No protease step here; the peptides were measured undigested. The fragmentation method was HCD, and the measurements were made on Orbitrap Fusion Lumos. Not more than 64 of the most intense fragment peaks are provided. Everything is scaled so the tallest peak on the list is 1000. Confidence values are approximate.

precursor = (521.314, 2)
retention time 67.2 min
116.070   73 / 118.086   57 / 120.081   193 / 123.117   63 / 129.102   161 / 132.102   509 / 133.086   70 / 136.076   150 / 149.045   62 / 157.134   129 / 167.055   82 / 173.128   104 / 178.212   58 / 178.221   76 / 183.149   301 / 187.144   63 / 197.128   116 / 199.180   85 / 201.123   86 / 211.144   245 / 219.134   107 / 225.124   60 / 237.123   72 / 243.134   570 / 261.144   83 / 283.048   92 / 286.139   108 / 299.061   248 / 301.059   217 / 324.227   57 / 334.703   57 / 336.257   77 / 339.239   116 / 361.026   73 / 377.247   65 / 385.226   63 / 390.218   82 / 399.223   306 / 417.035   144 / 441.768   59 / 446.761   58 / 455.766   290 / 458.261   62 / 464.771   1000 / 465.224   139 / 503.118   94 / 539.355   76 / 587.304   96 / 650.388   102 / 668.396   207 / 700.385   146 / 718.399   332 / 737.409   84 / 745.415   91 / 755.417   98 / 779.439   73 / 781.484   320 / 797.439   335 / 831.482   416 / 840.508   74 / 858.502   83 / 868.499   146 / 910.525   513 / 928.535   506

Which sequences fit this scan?
LPIKESEII (prob. 0.90)

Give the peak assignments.
132.102 y1
718.399 y6
831.482 y7
928.535 y8
464.771 y8++
211.144 b2
324.227 b3
668.396 b6
334.703 b6++
797.439 b7
399.223 b7++
910.525 b8
455.766 b8++
700.385 y6-H2O
650.388 b6-H2O
390.218 b7-H2O++
446.761 b8-H2O++
183.149 a2
225.124 int(EI-H2O)
243.134 int(EI)
339.239 int(PIK)
458.261 int(IKES)

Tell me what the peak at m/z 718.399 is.
m/z 718.399, ion y6, the last 6 residues (KESEII), charge 1+.

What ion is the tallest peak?
Peak m/z 464.771 -> y8++: the last 8 residues (PIKESEII), charge 2+.